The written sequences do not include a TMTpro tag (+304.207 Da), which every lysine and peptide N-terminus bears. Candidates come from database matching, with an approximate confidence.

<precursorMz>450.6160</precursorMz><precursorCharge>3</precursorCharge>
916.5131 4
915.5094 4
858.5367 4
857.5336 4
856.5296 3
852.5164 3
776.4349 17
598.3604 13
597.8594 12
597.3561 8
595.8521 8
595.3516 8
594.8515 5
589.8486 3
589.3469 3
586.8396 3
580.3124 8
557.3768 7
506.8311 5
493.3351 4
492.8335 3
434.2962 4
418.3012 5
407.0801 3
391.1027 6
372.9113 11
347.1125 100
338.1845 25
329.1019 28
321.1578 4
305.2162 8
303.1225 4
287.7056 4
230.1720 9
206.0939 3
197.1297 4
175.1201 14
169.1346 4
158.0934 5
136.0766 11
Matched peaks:
175.1201,y1 +R
338.1845,y2 +Y
580.3124,y4 +LE
776.4349,y6 +PV
418.3012,b1 +I
287.7056,b2^2 +R
506.8311,b6^2
158.0934,y1-17
321.1578,y2-17
915.5094,y7-17
557.3768,b2-17
136.0766,immonium Y
305.2162,whole tag
916.5131,y7-17 M+1
Proposed sequence: IRPVLEYR - very strong, 99%
Elemental formula: C56[13C]7H105N15[15N]2O15
Matched intensity: 32%
Cleavages seen: 5 of 7
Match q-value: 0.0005
Neutral mass: 1348.826 Da
Residues the ladder does not order: P3-V4, L5-E6

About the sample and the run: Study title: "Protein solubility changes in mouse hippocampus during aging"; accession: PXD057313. The sample was prepared from Mus musculus. Sample conditions: run type: fraction series; material: hippocampus; fraction: 6. Enzymatic digestion was performed using trypsin. Which instrument and fragmentation? Orbitrap Exploris 480 and HCD.